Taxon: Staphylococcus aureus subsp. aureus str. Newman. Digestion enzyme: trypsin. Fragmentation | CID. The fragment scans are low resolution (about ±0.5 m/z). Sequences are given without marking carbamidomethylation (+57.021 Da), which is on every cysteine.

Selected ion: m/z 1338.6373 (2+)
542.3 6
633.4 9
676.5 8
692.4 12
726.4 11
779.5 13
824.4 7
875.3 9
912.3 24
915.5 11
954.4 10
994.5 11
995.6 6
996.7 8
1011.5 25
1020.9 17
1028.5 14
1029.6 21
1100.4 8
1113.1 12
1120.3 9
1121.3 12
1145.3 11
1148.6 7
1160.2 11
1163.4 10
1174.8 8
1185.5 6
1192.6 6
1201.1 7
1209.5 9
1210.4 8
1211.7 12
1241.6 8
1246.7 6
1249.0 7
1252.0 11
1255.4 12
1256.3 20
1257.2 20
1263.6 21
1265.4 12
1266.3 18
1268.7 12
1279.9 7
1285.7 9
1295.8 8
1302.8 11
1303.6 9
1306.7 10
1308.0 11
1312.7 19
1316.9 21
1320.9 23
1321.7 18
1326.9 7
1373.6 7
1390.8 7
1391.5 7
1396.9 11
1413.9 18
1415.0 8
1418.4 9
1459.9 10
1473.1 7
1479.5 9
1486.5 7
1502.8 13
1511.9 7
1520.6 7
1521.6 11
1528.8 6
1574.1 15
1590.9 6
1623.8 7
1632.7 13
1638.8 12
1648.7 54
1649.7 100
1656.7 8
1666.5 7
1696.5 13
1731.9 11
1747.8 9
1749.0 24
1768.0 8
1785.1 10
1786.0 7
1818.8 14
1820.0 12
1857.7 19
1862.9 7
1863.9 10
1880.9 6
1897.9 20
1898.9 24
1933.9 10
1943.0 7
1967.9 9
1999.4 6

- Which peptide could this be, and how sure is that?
  QQLNSTADAVQEQDQQLSNNFGLQ, 90%

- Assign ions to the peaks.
  692.4 y6, 779.5 y7, 1148.6 y10, 1263.6 y11, 1520.6 y13, 1648.7 y14, 1747.8 y15, 1818.8 y16, 1933.9 y17, 1028.5 b10, 1285.7 b12, 1528.8 b14, 1656.7 b15, 1897.9 b17, 1246.7 y11-NH3, 1373.6 y12-H2O, 726.4 b7-NH3, 912.3 b9-NH3, 1011.5 b10-NH3, 1638.8 b15-H2O, 1880.9 b17-NH3, 1967.9 b18-NH3, 1898.9 b17 iso1

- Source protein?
  Type VII secretion system extracellular protein A (esxA, P0C046), residues 74 to 97.

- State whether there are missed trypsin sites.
  The peptide contains none.